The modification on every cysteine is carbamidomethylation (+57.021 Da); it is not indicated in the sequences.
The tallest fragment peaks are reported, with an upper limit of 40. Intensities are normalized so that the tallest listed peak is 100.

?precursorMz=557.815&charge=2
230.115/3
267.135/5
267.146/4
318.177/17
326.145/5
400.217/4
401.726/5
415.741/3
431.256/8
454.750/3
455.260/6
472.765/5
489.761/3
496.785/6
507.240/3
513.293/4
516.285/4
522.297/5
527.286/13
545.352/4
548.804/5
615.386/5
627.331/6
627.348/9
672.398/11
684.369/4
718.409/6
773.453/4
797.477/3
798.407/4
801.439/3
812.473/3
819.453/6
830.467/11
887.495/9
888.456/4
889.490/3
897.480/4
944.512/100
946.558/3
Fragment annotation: 318.177 is y3+ +GNK | 431.256 is y4+ +I | 615.386 is y6+ +AL | 672.398 is y7+ +G | 773.453 is y8+ +T | 830.467 is y9+ +G | 415.741 is y9++ | 887.495 is y10+ +G | 944.512 is y11+ +G | 472.765 is y11++ | 522.297 is y12++ +V | 684.369 is b9+ | 812.473 is y9-H2O+ | 513.293 is y12-H2O++ | 267.146 is b4-H2O+ | 548.804 is p-H2O++ | 230.115 is internal-TGA
Likeliest peptide: AVGGGTGALIGNK - 0.99
Modifications: none
Monoisotopic mass: 1113.6142 Da
Bond coverage: 9 of 12
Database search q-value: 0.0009
Neutral mass: 1113.615 Da

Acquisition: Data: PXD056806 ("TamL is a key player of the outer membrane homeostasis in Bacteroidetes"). The sample analysed here came from Flavobacterium johnsoniae. Conditions of this sample: medium: CYE medium. Digestion protease: trypsin. The instrument in this experiment was timsTOF Pro.